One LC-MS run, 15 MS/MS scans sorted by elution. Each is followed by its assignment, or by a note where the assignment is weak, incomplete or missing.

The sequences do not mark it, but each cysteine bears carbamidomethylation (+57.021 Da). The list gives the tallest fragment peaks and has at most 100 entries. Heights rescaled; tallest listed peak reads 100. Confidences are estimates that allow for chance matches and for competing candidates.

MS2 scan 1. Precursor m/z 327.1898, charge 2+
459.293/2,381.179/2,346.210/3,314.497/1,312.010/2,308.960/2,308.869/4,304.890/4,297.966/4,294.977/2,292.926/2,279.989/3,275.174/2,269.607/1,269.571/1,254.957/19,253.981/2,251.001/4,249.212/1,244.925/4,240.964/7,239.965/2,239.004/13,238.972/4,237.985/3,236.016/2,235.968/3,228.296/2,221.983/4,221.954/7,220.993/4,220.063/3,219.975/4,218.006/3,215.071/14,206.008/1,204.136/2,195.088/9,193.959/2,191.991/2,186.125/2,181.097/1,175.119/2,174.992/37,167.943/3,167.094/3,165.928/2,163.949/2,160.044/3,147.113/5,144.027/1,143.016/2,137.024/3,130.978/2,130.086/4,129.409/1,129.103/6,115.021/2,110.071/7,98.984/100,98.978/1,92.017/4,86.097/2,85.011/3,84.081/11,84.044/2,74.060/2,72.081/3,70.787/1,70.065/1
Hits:
  GHIAAGK (confidence 0.80)
Fragment annotation:
| m/z | ion |
|---|---|
| 84.081 | K-NH3 immonium |
| 86.097 | L/I immonium |
| 110.071 | H immonium |
| 129.103 | y1-H2O |
| 130.086 | y1-NH3 |
| 147.113 | y1 |
| 167.094 | a2 |
| 186.125 | y2-H2O |
| 195.088 | b2 |
| 204.136 | y2 |
| 275.174 | y3 |
| 346.210 | y4 |
| 459.293 | y5 |

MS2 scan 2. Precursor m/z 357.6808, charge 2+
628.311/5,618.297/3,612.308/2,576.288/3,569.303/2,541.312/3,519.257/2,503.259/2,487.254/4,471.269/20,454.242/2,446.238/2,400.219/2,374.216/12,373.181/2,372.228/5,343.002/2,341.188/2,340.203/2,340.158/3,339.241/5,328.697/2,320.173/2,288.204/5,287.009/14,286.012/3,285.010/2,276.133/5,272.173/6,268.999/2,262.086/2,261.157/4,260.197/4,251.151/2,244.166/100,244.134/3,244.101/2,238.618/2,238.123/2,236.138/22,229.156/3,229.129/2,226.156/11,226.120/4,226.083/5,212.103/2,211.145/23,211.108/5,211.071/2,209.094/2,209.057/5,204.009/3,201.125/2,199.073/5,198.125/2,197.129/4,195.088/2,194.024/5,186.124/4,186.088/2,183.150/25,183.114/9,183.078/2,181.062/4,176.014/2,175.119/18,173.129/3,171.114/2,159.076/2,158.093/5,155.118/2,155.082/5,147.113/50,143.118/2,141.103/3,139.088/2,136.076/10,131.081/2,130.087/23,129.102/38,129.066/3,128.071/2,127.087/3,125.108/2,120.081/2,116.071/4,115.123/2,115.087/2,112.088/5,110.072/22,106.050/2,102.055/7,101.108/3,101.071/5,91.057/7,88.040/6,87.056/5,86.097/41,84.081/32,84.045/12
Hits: no confident match

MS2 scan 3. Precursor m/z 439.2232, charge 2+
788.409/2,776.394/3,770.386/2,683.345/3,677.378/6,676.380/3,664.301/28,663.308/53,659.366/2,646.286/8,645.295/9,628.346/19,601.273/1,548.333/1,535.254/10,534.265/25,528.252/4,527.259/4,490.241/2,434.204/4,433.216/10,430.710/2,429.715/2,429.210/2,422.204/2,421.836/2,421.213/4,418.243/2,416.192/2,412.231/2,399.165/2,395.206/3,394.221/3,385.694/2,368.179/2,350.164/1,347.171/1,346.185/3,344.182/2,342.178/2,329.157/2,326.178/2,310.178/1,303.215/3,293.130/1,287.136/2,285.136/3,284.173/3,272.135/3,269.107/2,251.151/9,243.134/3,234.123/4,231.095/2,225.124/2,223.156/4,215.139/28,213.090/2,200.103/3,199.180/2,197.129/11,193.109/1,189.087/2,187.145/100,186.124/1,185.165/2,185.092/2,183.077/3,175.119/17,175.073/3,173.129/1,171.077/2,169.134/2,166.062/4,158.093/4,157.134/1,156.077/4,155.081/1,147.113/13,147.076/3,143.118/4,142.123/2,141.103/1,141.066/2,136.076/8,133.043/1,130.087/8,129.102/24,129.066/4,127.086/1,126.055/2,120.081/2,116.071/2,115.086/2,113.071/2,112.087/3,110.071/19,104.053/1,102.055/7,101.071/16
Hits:
  TLETSGNR (confidence 0.95)
Modified residues: none
Share of listed intensity explained: 50%
Bond coverage: 6 of 7
Fragment annotation:
| m/z | ion |
|---|---|
| 102.055 | E immonium |
| 112.087 | R-NH3 immonium |
| 158.093 | y1-NH3 |
| 171.077 | internal TS-H2O |
| 175.119 | y1 |
| 187.145 | a2 |
| 189.087 | internal TS |
| 197.129 | b2-H2O |
| 215.139 | b2 |
| 225.124 | internal LE-H2O |
| 243.134 | internal LE |
| 272.135 | y2-NH3 |
| 329.157 | y3-NH3 |
| 344.182 | b3 |
| 346.185 | y3 |
| 416.192 | y4-NH3 |
| 430.710 | precursor-NH3++ |
| 433.216 | y4 |
| 534.265 | y5 |
| 645.295 | y6-H2O |
| 646.286 | y6-NH3 |
| 663.308 | y6 |
| 776.394 | y7 |

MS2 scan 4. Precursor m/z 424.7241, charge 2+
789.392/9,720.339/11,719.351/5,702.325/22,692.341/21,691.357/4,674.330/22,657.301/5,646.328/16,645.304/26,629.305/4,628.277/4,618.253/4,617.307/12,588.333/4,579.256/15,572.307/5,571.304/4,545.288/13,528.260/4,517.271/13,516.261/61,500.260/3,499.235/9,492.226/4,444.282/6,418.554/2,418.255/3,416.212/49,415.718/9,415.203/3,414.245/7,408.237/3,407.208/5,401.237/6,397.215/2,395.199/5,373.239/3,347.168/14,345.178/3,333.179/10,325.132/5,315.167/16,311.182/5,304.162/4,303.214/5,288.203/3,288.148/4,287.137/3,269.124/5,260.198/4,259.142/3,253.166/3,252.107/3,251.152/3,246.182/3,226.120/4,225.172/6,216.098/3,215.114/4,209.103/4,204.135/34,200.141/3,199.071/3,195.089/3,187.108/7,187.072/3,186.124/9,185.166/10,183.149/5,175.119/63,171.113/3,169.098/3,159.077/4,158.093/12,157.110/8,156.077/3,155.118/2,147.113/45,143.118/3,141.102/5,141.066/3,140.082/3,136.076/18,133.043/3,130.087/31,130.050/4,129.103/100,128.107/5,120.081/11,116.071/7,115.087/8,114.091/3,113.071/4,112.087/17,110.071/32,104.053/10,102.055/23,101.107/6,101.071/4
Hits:
  RLSGMER (confidence 0.95)
Modified residues: none
Share of listed intensity explained: 28%
Bond coverage: 6 of 6
Fragment annotation:
| m/z | ion |
|---|---|
| 102.055 | E immonium |
| 104.053 | M immonium |
| 112.087 | R-NH3 immonium |
| 157.110 | y1-H2O |
| 158.093 | y1-NH3 |
| 175.119 | y1 |
| 253.166 | b2-NH3 |
| 287.137 | y2-NH3 |
| 304.162 | y2 |
| 414.245 | b4 |
| 415.718 | precursor-H2O++ |
| 416.212 | precursor-NH3++ |
| 492.226 | y4 |
| 528.260 | b5-NH3 |
| 545.288 | b5 |
| 579.256 | y5 |
| 657.301 | b6-NH3 |
| 674.330 | b6 |
| 692.341 | y6 |

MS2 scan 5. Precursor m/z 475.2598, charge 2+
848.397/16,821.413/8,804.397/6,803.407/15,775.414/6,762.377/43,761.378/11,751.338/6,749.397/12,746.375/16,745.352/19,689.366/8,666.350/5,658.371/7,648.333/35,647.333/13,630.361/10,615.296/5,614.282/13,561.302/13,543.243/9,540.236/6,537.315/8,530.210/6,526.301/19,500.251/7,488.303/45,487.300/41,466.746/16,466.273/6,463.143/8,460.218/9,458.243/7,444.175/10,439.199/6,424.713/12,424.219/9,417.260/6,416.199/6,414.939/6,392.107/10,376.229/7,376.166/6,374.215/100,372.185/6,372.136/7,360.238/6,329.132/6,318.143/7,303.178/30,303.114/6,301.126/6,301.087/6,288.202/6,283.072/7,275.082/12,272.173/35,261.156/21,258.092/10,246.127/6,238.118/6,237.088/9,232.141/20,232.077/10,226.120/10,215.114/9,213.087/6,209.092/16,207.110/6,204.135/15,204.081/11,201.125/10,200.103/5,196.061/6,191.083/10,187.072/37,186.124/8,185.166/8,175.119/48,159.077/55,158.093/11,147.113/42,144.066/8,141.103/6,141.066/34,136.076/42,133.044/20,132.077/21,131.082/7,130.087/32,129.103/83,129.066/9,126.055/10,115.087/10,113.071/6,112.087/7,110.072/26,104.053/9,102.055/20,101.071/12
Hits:
  KGFDLQNK (confidence 0.55)
Fragment annotation:
| m/z | ion |
|---|---|
| 101.071 | Q immonium |
| 129.103 | y1-H2O |
| 130.087 | y1-NH3 |
| 147.113 | y1 |
| 186.124 | b2 |
| 261.156 | y2 |
| 372.185 | y3-NH3 |
| 466.746 | precursor-NH3++ |
| 561.302 | b5 |
| 689.366 | b6 |
| 775.414 | a7 |
| 803.407 | b7 |
| 804.397 | y7-NH3 |
| 821.413 | y7 |

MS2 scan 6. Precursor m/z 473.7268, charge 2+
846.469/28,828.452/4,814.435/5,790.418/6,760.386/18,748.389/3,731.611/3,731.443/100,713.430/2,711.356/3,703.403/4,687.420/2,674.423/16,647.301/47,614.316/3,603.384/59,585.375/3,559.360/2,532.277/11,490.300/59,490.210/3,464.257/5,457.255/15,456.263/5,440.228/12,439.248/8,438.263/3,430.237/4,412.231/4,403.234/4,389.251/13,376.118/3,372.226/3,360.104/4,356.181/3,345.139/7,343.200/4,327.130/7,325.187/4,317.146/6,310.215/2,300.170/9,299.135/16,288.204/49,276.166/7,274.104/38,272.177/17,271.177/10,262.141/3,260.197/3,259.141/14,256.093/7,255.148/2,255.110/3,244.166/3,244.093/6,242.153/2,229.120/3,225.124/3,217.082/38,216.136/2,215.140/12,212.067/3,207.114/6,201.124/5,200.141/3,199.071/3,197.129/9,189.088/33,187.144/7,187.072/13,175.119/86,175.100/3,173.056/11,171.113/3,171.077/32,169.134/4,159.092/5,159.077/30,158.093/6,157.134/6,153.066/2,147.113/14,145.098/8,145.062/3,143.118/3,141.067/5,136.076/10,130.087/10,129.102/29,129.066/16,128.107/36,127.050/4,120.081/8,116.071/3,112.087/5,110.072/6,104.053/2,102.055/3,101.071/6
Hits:
  DAIDEDIR (confidence 0.90)
Modified residues: none
Share of listed intensity explained: 24%
Bond coverage: 6 of 7
Fragment annotation:
| m/z | ion |
|---|---|
| 102.055 | E immonium |
| 112.087 | R-NH3 immonium |
| 158.093 | y1-NH3 |
| 159.077 | a2 |
| 175.119 | y1 |
| 187.072 | b2 |
| 271.177 | y2-NH3 |
| 288.204 | y2 |
| 360.104 | internal DED |
| 403.234 | y3 |
| 532.277 | y4 |
| 647.301 | y5 |
| 760.386 | y6 |
Likely also present: TDGALTITR/2 at m/z 474.26, with b2 217.082, b3 274.104, y2 276.166, b4 345.139, y3 389.251, y4 490.300, y5 603.384, y6 674.423, y7 731.443, y8 846.469

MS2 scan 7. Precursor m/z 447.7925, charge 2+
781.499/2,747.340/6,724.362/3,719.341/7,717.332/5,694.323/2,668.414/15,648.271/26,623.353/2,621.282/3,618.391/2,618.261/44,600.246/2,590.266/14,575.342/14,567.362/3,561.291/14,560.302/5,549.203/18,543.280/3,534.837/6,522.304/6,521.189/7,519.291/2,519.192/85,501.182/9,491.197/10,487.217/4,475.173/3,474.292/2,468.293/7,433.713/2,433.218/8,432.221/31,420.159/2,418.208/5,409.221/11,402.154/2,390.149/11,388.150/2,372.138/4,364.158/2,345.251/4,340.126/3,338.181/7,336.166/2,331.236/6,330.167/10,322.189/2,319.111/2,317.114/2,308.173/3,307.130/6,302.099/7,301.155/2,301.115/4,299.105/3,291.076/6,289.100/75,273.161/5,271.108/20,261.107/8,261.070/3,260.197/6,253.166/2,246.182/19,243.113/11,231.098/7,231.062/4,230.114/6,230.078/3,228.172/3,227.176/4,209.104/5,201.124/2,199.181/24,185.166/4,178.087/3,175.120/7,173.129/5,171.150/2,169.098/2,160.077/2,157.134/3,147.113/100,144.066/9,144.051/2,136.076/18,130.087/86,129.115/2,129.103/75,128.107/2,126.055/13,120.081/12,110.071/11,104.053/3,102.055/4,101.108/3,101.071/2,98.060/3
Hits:
  LITVHAIK (confidence 0.95)
Modified residues: none
Share of listed intensity explained: 34%
Bond coverage: 7 of 7
Protein: Cysteine proteinase (A0A8R2C5E0)
Fragment annotation:
| m/z | ion |
|---|---|
| 101.108 | K immonium |
| 110.071 | H immonium |
| 129.103 | y1-H2O |
| 130.087 | y1-NH3 |
| 147.113 | y1 |
| 199.181 | a2 |
| 227.176 | b2 |
| 260.197 | y2 |
| 308.173 | internal VHA |
| 322.189 | internal HAI |
| 331.236 | y3 |
| 338.181 | internal TVH |
| 409.221 | internal TVHA |
| 468.293 | y4 |
| 567.362 | y5 |
| 668.414 | y6 |
| 781.499 | y7 |

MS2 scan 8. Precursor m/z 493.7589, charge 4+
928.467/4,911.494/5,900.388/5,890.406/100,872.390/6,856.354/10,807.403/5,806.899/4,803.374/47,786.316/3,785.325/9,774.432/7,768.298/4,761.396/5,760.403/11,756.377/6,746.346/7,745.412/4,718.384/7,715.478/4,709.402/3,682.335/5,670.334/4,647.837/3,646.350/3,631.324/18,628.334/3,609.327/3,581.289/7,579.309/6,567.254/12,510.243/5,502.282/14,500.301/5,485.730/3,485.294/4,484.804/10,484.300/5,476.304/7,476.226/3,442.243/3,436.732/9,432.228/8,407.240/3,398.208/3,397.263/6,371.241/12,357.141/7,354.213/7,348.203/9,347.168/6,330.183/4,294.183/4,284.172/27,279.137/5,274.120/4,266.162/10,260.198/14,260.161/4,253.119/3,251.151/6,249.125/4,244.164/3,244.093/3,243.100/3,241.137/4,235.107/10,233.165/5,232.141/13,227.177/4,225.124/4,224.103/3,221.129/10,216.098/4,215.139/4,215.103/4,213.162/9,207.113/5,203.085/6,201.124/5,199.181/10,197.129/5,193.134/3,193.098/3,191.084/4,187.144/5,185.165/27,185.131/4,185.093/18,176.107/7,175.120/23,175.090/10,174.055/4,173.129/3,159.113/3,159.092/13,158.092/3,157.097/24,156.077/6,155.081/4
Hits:
  VLFTNENDKTNEGIIHK (confidence 0.65)
Fragment annotation:
| m/z | ion |
|---|---|
| 185.165 | a2 |
| 213.162 | b2 |
| 266.162 | y2-H2O |
| 284.172 | y2 |
| 397.263 | y3 |
| 756.377 | y13++ |
| 806.899 | y14++ |
| 807.403 | y14++ isotope |
| 911.494 | y8 |
| 928.467 | y16-NH3++ |

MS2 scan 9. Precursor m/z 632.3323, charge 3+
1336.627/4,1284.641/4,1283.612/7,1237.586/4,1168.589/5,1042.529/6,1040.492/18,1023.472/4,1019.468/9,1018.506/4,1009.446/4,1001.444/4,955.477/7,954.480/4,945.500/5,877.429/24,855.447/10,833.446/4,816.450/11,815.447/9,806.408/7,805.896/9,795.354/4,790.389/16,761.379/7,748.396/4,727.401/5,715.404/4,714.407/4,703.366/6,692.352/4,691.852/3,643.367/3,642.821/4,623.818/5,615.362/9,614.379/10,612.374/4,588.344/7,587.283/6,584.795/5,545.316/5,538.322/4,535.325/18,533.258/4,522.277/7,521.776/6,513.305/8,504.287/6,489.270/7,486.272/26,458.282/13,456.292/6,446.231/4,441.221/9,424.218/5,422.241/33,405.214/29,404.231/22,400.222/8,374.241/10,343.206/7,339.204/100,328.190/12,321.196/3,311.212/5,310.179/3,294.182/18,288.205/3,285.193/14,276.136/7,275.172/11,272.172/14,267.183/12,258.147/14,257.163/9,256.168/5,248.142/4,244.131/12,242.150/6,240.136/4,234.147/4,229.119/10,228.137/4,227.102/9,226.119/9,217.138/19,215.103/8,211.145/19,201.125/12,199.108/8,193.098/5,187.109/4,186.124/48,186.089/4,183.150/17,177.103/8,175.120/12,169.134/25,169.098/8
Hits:
  VKGDIQSKEGNSYLTQK (confidence 0.35)
Fragment annotation:
| m/z | ion |
|---|---|
| 211.145 | b2-NH3 |
| 257.163 | y2-H2O |
| 258.147 | y2-NH3 |
| 267.183 | b3-H2O |
| 275.172 | y2 |
| 285.193 | b3 |
| 400.222 | b4 |
| 513.305 | b5 |
| 521.776 | b10++ |
| 522.277 | b10++ isotope |
| 691.852 | y12++ |
| 692.352 | y12++ isotope |
| 748.396 | y13++ |
| 805.896 | y14++ |

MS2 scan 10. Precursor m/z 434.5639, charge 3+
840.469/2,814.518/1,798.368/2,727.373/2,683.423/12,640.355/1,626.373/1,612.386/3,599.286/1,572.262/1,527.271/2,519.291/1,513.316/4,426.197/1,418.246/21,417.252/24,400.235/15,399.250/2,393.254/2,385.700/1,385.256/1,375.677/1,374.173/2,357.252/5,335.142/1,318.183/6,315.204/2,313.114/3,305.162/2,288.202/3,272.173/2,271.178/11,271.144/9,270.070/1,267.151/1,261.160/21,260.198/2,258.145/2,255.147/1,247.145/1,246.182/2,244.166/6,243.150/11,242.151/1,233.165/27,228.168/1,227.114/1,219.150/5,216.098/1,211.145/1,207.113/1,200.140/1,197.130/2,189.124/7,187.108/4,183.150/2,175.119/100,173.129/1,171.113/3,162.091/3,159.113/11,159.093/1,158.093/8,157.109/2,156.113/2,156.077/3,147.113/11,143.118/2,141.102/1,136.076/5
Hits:
  KAENEPFEIPK (confidence 0.45)
Fragment annotation:
| m/z | ion |
|---|---|
| 147.113 | y1 |
| 200.140 | b2 |
| 244.166 | y2 |
| 357.252 | y3 |
| 426.197 | b4-NH3 |
| 572.262 | b5 |

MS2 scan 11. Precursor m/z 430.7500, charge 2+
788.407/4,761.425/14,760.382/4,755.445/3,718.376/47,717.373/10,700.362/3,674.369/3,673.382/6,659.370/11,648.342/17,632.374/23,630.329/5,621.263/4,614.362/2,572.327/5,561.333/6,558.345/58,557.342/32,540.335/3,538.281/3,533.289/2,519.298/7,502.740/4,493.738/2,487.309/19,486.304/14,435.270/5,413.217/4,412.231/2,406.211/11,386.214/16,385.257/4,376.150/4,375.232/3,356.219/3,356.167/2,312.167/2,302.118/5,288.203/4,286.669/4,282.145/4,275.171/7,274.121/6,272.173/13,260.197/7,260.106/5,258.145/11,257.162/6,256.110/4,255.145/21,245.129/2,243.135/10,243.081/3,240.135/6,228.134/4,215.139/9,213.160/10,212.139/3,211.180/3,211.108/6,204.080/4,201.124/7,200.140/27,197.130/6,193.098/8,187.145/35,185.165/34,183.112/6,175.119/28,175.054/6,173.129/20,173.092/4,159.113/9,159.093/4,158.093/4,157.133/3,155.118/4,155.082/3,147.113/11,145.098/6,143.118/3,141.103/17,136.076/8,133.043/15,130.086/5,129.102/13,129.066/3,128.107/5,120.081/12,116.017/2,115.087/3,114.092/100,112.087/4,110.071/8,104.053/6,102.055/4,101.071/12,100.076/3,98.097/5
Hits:
  VLELMQK (confidence 0.90)
Modified residues: none
Share of listed intensity explained: 18%
Bond coverage: 6 of 6
Protein: Peroxin-19 (101743537, A0A8R2AHG6)
Fragment annotation:
| m/z | ion |
|---|---|
| 101.071 | Q immonium |
| 102.055 | E immonium |
| 104.053 | M immonium |
| 129.102 | y1-H2O |
| 130.086 | y1-NH3 |
| 147.113 | y1 |
| 185.165 | a2 |
| 213.160 | b2 |
| 257.162 | y2-H2O |
| 258.145 | y2-NH3 |
| 275.171 | y2 |
| 406.211 | y3 |
| 519.298 | y4 |
| 630.329 | y5-H2O |
| 648.342 | y5 |
| 761.425 | y6 |

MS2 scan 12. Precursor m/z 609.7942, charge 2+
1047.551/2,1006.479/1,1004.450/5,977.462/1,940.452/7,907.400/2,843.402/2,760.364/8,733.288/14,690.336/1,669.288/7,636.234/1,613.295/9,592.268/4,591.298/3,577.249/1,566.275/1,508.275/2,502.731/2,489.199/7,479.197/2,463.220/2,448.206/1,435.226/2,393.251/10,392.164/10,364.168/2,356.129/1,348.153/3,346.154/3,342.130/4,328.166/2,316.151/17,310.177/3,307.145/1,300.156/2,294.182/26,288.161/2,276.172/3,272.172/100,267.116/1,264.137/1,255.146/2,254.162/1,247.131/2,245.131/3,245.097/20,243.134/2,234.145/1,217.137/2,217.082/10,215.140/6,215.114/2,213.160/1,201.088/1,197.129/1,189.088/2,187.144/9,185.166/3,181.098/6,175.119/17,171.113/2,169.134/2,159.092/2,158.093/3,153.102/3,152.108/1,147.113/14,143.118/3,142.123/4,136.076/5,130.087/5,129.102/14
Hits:
  ITPM[+15.9949]FPEDPR (confidence 0.90)
Modified residues: oxidation on M4
Share of listed intensity explained: 60%
Bond coverage: 6 of 9
Protein: Spondin-1 (A0A8R2ALG5)
Fragment annotation:
| m/z | ion |
|---|---|
| 158.093 | y1-NH3 |
| 175.119 | y1 |
| 187.144 | a2 |
| 197.129 | b2-H2O |
| 215.140 | b2 |
| 245.097 | internal PM[+15.9949] |
| 245.131 | internal FP |
| 254.162 | y2-H2O |
| 255.146 | y2-NH3 |
| 272.172 | y2 |
| 294.182 | b3-H2O |
| 342.130 | internal PED |
| 392.164 | internal PM[+15.9949]F |
| 489.199 | internal FPED |
| 502.731 | y8++ |
| 613.295 | y5 |
| 733.288 | internal PM[+15.9949]FPED |
| 760.364 | y6 |
| 843.402 | y7-CH4SO |
| 907.400 | y7 |
| 940.452 | y8-CH4SO |
| 1004.450 | y8 |

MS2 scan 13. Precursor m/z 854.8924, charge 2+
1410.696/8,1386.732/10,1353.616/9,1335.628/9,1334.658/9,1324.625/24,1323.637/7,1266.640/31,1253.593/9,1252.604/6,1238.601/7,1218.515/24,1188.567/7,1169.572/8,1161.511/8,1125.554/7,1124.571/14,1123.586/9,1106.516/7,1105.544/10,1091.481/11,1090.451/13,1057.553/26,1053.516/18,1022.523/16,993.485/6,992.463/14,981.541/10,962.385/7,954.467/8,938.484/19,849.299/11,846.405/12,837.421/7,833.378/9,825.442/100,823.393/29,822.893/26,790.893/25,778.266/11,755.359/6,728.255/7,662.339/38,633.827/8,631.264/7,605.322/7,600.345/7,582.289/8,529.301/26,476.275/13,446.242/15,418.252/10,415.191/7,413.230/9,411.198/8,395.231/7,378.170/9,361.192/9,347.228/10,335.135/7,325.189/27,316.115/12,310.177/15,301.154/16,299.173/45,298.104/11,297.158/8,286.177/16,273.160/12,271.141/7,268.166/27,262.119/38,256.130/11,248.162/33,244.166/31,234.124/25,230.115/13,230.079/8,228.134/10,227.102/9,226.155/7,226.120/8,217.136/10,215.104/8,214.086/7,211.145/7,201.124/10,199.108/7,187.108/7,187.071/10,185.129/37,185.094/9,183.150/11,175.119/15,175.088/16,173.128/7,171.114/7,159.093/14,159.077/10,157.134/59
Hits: no peptide assigned

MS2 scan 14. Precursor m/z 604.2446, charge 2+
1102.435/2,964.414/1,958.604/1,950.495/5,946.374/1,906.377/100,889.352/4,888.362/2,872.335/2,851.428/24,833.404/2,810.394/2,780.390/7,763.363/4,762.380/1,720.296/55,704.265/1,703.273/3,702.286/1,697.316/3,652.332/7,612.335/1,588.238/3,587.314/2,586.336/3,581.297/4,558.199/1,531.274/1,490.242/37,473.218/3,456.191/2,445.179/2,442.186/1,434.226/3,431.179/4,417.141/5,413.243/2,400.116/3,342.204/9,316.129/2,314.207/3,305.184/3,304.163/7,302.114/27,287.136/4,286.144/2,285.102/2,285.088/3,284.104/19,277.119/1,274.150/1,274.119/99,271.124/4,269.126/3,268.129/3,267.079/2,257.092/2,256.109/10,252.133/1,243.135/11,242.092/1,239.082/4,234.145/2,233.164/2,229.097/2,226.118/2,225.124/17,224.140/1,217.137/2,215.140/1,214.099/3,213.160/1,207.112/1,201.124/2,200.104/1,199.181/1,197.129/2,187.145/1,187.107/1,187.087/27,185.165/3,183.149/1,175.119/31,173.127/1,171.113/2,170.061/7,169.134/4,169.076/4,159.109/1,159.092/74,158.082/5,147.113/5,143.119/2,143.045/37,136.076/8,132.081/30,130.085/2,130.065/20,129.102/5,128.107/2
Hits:
  DWWDDWER (confidence 0.85)
Modified residues: none
Share of listed intensity explained: 56%
Bond coverage: 5 of 7
Protein: Heat shock protein 1 (778468, Q1HPN2)
Fragment annotation:
| m/z | ion |
|---|---|
| 159.092 | W immonium |
| 175.119 | y1 |
| 274.119 | a2 |
| 284.104 | b2-H2O |
| 287.136 | y2-NH3 |
| 302.114 | b2 |
| 304.163 | y2 |
| 316.129 | internal WE |
| 417.141 | internal WDD |
| 445.179 | y6-NH3++ |
| 473.218 | y3-NH3 |
| 490.242 | y3 |
| 588.238 | y4-NH3 |
| 702.286 | y5-H2O |
| 703.273 | y5-NH3 |
| 720.296 | y5 |
| 888.362 | y6-H2O |
| 889.352 | y6-NH3 |
| 906.377 | y6 |

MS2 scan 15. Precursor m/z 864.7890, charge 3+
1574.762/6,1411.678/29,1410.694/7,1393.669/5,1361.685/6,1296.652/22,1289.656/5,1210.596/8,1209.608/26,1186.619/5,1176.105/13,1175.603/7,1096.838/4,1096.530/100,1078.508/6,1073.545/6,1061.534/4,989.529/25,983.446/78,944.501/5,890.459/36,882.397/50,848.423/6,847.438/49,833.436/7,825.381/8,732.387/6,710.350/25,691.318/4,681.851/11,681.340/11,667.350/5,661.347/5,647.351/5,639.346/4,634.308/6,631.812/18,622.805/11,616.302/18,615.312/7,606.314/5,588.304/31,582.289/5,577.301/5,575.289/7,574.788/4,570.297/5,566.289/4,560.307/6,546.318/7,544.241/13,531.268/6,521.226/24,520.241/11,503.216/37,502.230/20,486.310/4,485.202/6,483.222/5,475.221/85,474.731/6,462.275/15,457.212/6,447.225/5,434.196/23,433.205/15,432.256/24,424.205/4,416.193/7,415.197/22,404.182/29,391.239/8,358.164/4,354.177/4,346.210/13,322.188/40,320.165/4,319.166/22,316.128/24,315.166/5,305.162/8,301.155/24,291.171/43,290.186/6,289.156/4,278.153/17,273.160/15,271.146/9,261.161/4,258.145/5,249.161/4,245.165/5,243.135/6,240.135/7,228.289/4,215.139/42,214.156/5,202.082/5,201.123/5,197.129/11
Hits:
  EIPAANEVQHTLSNVVGTADSIAQK (confidence 0.80)
Fragment annotation:
| m/z | ion |
|---|---|
| 215.139 | a2 |
| 243.135 | b2 |
| 258.145 | y2-NH3 |
| 346.210 | y3 |
| 546.318 | y5 |
| 661.347 | y6 |
| 732.387 | y7 |
| 833.436 | y8 |
| 890.459 | y9 |
| 989.529 | y10 |
| 1175.603 | y23++ |
| 1176.105 | y23++ isotope |
| 1289.656 | y13 |

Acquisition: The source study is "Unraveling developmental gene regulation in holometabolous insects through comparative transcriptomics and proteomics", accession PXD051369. Organism of origin: Bombyx mori. The digest was prepared with trypsin. Which instrument and fragmentation? Orbitrap Exploris 480 and HCD.